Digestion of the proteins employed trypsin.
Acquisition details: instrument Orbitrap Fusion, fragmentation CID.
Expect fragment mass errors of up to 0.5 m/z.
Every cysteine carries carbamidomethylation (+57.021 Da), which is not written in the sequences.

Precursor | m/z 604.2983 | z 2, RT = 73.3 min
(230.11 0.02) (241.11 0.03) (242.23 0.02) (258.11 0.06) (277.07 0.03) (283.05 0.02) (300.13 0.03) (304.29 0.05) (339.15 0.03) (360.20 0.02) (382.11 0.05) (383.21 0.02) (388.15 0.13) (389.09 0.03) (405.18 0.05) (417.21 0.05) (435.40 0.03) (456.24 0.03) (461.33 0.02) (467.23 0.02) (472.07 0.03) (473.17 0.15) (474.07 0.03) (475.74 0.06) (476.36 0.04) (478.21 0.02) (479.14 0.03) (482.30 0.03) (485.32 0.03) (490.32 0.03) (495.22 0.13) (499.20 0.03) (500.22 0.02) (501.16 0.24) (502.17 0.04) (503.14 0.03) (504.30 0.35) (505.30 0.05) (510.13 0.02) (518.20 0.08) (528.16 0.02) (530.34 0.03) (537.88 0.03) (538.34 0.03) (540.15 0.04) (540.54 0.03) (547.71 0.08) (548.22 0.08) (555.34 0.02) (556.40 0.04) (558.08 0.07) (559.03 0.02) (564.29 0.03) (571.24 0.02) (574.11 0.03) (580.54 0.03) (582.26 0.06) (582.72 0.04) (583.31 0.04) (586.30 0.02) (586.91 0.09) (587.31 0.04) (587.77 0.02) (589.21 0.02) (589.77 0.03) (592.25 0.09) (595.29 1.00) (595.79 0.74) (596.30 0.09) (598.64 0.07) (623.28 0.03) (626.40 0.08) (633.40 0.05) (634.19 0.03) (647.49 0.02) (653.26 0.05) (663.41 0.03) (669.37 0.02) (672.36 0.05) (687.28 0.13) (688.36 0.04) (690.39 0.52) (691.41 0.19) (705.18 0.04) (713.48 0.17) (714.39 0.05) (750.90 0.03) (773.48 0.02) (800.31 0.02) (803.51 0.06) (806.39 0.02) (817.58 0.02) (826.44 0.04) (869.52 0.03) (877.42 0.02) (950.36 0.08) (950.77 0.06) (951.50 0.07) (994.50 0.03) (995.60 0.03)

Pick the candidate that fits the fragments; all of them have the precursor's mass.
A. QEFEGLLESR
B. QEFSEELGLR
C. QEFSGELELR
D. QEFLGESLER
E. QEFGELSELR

QEFLGESLER, choice D.

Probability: 0.99
Ions assigned: 417.21: y3, 504.30: y4, 633.40: y5, 690.39: y6, 803.51: y7, 258.11: b2, 405.18: b3, 518.20: b4, 672.36: y6-H2O, 241.11: b2-NH3, 388.15: b3-NH3, 501.16: b4-NH3, 687.28: b6-NH3, 230.11: a2, 490.32: a4, 595.29: prec-H2O++, 389.09: b3-NH3 M+1, 502.17: b4-NH3 M+1, 505.30: y4 M+1, 688.36: b6-NH3 M+1, 691.41: y6 M+1